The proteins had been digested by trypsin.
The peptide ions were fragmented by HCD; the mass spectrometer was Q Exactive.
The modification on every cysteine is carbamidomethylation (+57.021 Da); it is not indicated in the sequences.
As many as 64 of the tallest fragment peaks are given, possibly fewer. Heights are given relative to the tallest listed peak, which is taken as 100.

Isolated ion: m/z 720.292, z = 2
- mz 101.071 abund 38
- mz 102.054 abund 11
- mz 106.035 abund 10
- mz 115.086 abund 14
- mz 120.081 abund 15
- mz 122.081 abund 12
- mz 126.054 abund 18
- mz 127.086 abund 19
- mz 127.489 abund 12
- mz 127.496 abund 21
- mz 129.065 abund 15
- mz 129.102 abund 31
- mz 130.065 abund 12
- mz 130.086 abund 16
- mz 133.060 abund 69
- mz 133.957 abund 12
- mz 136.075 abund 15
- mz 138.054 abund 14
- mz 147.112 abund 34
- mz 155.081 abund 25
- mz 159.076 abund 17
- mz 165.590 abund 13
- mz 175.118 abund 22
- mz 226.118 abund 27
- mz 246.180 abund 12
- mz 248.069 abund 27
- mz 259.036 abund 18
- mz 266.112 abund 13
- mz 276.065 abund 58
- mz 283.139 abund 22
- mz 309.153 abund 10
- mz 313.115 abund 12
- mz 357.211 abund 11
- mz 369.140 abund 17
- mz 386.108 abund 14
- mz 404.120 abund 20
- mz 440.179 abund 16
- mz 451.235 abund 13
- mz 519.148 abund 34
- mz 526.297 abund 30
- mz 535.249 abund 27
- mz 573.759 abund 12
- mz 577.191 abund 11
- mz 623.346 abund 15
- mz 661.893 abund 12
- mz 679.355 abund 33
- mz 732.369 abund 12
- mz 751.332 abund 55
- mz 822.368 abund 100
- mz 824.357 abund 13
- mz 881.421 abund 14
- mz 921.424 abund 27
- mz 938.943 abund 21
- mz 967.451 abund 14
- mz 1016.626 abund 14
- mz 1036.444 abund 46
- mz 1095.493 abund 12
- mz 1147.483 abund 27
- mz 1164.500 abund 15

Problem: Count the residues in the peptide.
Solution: Residues: 12.

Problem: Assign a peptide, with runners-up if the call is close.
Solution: DCQDVASECEVK
Assignment confidence: 99%
Also possible: none

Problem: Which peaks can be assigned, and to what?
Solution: 101.071 imm. Q | 102.054 imm. E | 129.102 y1-H2O | 130.086 y1-NH3 | 147.112 y1 | 159.076 int(AS) | 246.180 y2 | 248.069 a2 | 276.065 b2 | 357.211 y3-H2O | 386.108 b3-H2O | 404.120 b3 | 519.148 b4 | 535.249 y4 | 573.759 y10-H2O^2 | 751.332 y6 | 822.368 y7 | 921.424 y8 | 1036.444 y9 | 1147.483 y10-NH3 | 1164.500 y10

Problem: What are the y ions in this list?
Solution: y1, y2, y4, y6, y7, y8, y9 and y10.

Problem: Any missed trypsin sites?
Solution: None present.

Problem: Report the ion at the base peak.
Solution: That's y7 at m/z 822.368, in other words the last 7 residues (ASECEVK), charge 1+.